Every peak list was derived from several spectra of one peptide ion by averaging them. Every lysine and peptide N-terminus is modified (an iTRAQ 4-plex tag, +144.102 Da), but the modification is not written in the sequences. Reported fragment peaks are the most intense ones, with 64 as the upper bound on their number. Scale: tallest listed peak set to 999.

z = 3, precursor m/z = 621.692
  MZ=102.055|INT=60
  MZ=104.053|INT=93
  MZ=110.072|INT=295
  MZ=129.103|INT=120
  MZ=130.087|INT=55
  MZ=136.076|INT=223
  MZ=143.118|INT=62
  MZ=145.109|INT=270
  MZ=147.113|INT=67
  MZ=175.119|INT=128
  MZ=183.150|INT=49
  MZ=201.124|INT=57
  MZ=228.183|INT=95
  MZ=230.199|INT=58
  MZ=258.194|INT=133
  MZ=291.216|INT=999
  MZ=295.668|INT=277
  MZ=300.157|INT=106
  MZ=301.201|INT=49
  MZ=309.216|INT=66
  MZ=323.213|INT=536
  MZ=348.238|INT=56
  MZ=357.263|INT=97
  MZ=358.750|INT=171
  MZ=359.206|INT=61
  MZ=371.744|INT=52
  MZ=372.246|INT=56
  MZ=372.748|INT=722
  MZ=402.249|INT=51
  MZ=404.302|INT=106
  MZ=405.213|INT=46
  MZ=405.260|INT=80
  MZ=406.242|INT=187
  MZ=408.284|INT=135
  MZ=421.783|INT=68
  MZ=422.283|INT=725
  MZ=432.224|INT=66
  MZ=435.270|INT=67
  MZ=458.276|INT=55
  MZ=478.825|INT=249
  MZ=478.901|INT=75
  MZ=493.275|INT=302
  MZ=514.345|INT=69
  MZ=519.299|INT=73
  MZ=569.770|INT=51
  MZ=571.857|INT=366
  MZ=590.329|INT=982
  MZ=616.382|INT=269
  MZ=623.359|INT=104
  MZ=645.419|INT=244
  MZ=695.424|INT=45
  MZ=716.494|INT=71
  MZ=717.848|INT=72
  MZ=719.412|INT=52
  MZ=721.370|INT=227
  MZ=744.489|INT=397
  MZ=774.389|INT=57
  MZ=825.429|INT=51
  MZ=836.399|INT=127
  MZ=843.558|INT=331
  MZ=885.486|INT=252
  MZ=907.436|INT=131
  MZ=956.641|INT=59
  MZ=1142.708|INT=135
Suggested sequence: KVEVVLADMPSDK
Est. probability: 99%
PTMs: only the fixed ones
Calculated monoisotopic mass: 1862.0549 Da
Matched intensity: 67%
Fragment ions:
291.216: y1+
590.329: y4+
422.283: b5++
372.748: b4++
323.213: b3++
744.489: b4+
571.857: b8++
843.558: b5+
493.275: y3+
295.668: y4++
145.109: tag ion
478.825: b6++
645.419: b3+
721.370: y5+
406.242: y2+
1142.708: b8+
907.436: y7+
836.399: y6+
300.157: int. LAD
104.053: imm M
716.494: a4+
514.345: b7++
102.055: imm E
956.641: b6+

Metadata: The material is from Plasmodium falciparum. Fragmentation was carried out by HCD.